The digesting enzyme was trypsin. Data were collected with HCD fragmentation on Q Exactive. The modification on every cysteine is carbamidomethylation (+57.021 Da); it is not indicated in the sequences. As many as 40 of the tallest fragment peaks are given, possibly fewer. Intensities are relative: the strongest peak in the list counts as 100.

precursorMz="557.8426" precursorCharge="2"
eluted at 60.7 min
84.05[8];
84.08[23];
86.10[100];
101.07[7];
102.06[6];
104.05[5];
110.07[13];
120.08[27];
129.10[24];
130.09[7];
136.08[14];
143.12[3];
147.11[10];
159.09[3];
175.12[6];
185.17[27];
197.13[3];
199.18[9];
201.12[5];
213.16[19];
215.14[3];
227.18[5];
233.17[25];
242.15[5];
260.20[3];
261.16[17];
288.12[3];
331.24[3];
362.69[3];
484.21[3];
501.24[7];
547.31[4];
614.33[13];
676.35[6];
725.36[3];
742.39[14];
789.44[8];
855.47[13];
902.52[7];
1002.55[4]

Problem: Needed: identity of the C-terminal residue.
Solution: K, that is, lysine.

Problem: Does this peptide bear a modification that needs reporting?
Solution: No, nothing to report.

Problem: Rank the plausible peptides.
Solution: VLLLESEAIK, secure

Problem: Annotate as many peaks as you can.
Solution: 147.11 y1; 260.20 y2; 331.24 y3; 547.31 y5; 676.35 y6; 789.44 y7; 902.52 y8; 213.16 b2; 129.10 y1-H2O; 130.09 y1-NH3; 185.17 a2; 199.18 int. LL-CO; 227.18 int. LL; 288.12 int. SEA; 84.05 imm E-H2O; 84.08 imm K-NH3; 86.10 imm L/I; 102.06 imm E

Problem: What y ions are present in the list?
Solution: y1, y2, y3, y5, y6, y7 and y8.

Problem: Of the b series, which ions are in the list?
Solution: b2.